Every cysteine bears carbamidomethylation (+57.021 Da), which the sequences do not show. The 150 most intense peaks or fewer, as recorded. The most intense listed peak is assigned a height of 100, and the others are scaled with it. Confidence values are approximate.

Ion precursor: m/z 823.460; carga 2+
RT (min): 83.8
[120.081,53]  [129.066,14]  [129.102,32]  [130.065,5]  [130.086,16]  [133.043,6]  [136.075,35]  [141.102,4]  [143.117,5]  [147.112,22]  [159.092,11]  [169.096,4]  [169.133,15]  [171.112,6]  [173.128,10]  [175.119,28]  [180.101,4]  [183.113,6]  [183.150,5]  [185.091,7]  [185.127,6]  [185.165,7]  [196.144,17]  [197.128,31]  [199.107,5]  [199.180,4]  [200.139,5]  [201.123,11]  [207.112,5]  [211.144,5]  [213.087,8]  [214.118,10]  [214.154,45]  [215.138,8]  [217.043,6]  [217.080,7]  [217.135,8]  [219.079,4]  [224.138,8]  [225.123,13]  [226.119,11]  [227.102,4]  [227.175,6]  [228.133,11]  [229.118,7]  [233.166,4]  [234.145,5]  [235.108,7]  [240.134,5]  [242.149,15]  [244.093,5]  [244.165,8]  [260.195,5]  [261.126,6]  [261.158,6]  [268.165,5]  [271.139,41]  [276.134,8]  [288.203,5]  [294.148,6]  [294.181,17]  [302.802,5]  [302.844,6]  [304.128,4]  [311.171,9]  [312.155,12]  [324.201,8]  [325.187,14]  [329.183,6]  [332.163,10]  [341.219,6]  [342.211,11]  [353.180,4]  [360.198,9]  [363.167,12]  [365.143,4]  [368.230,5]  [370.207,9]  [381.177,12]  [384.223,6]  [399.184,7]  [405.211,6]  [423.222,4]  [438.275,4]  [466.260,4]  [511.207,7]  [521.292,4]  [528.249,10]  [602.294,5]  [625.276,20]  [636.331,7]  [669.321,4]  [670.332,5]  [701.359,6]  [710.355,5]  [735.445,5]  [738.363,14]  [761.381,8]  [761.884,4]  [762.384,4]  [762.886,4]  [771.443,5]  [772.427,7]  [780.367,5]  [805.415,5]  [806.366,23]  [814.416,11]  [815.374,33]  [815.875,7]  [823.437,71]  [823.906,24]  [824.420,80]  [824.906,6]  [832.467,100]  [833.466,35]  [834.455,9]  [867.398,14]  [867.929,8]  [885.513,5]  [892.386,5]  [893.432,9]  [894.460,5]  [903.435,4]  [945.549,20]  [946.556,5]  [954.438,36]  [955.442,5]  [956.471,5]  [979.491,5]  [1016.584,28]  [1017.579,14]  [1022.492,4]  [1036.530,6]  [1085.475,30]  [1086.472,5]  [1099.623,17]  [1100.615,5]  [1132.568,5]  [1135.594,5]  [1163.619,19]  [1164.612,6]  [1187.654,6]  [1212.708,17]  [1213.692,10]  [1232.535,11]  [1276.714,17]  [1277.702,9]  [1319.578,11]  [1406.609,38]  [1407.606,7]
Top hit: VNGVLM[Oxidation]ALPVYLAGGR
How sure: 99%
Elemental formula: C74H124N20O20S
Monoisotopic mass: 1644.9021 Da
Explained intensity: 26%
Backbone bonds with an ion: 9 of 15
Source protein: Mucin-2 (Fcgbp, E9Q9C6)
Protein positions: 1336-1351
Species: Mus musculus
Stretches of unproven order: V1-N2, P9-L12, A13-G15
Interpreted peaks: Imm-Y 136.075, y1 175.119, b2 214.118, internal LAG 242.149, b3 271.139, internal LM[Oxidation]A 332.163, a4 342.211, b4-17 353.180, y4 360.198, b4 370.207, internal NGVL 384.223, internal YLAG 405.211, b5-17 466.260, b7 701.359, y8 832.467, y8+i 833.466, y9 945.549, y9+i 946.556, y10 1016.584, y10+i 1017.579, y11-64 1099.623, y11 1163.619, y11+i 1164.612, y12-64 1212.708, y12 1276.714

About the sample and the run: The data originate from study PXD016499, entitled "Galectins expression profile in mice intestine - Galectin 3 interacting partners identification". Source organism: Mus musculus. Sample conditions: strain: C57BL/6; material: jejunum enterocytes. The proteins had been digested by trypsin. The fragmentation method was HCD.